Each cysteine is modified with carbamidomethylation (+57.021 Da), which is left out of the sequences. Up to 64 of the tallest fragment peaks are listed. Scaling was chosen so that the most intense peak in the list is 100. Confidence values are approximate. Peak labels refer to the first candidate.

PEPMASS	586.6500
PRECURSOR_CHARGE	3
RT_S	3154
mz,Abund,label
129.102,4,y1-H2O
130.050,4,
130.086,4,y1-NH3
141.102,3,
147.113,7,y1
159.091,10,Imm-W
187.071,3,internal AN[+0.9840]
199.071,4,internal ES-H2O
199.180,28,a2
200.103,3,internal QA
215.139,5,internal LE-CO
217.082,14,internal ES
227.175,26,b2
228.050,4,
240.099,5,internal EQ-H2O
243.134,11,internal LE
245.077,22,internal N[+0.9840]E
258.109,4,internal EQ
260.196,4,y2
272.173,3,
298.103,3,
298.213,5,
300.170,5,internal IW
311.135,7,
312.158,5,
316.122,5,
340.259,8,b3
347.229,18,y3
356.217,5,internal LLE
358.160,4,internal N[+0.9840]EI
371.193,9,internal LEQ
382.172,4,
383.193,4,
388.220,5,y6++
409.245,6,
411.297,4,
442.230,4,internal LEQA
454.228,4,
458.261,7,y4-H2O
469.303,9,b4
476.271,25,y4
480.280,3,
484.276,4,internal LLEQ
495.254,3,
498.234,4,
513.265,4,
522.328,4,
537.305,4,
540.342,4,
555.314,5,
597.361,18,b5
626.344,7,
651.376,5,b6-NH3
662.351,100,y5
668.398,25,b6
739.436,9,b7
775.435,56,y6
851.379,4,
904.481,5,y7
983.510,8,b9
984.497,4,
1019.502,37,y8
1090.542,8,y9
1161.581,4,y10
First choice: LLLEQAAN[+0.9840]EIWESIK
How sure: 0.99
Other possibilities: n/a
Modifications: deamidation on N8
Elemental formula: C80H128N18O26
Calculated mass: 1756.9247 Da
Explained intensity: 83%
Measured neutral mass: 1756.928 Da

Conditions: The sample derives from Homo sapiens. The peptides result from digestion with trypsin. MS2 fragmentation method: HCD.